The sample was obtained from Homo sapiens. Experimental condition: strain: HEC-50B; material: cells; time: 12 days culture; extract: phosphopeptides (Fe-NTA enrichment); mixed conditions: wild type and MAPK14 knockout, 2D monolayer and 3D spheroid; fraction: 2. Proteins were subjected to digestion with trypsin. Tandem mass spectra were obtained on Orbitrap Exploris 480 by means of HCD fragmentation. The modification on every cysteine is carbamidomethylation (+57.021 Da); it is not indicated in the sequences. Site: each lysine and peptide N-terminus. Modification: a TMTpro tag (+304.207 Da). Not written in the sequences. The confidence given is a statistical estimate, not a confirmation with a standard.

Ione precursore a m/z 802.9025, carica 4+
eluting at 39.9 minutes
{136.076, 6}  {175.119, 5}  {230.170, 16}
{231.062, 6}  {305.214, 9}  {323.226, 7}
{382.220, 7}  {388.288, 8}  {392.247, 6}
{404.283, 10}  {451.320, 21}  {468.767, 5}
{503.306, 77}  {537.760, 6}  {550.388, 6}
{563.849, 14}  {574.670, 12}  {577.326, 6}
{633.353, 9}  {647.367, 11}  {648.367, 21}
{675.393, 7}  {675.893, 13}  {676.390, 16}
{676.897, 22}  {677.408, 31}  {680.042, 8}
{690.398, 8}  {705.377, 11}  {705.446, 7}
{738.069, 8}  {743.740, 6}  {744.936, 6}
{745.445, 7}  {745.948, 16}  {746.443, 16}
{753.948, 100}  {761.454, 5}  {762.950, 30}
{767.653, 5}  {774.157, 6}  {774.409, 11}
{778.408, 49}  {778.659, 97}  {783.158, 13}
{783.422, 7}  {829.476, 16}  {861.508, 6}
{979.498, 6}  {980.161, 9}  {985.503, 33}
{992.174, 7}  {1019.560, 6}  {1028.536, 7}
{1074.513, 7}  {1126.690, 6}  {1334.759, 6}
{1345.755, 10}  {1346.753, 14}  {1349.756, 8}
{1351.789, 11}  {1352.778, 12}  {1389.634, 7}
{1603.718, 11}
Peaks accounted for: 451.320: y1 | 550.388: y2 | 1126.690: y7 | 563.849: y7++ | 503.306: y10+++ | 861.508: y12++ | 574.670: y12+++ | 392.247: b1 | 577.326: b3 | 648.367: b4 | 745.445: y10-H2O++ | 745.948: y10-NH3++ | 774.409: b6-H3PO4 | 1074.513: b9-H3PO4 | 1603.718: b14-H3PO4 | 778.408: prec-H3PO4++++ | 382.220: int(PQR) | 305.214: tag ion | 746.443: y10-NH3++ isotope | 778.659: prec-H3PO4++++ isotope
ID: SQGAGS(ph)GQDEADVDPQRPPRPEVK
Estimated confidence: 90%
Modifications: phosphorylation on S6
Intensity explained: 42%
Bond coverage: 8 of 23
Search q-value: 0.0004
Source protein: Doublecortin domain-containing protein 2 (DCDC2, Q9UHG0)
Location: 433-456
Observed mass: 3207.581 Da
Order taken from the database: Q2-G3, G5-D12, V13-D14, P15-R17, P18-E22